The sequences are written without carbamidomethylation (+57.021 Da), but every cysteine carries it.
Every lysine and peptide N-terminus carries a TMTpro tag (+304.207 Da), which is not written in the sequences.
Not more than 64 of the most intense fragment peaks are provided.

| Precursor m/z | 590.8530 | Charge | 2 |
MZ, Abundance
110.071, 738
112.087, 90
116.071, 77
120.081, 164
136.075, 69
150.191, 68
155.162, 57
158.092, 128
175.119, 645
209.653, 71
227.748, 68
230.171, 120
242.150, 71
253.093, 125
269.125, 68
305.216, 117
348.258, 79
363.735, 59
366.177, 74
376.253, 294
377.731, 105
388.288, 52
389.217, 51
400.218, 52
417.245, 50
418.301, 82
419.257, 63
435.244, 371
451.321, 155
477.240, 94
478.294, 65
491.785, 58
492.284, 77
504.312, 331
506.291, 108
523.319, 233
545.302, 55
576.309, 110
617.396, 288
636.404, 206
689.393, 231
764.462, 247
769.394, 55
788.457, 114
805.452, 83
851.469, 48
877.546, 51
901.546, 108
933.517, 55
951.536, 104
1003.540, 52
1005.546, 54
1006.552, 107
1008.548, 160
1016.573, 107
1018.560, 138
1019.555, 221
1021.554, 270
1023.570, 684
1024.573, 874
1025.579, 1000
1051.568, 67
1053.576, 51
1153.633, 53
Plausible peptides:
1. AFLQLER (confidence 99%)
Modifications: only the fixed ones
Chemical formula: C48[13C]7H90N12[15N]2O14
Error: -1.9 ppm
Matched intensity: 24%
Cleavages seen: 6 of 6
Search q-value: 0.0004
Precursor neutral mass: 1179.691 Da
Residues the ladder does not order: none
Explained peaks: imm R-NH3 = 112.087, imm F = 120.081, y1-NH3 = 158.092, y1 = 175.119, tag ion = 305.216, a1 = 348.258, b1 = 376.253, internal-FLQ = 389.217, y3-NH3 = 400.218, y3 = 417.245, b2 = 523.319, y4 = 545.302, b3 = 636.404, b4 = 764.462, y6 = 805.452, b5 = 877.546

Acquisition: The specimen is from Homo sapiens. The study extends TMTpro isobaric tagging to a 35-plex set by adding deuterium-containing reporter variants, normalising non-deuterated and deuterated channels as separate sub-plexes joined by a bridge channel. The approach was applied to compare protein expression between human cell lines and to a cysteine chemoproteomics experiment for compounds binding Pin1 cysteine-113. The sample: material: cells. Digestion of the proteins employed trypsin. Fragment ions were generated by HCD.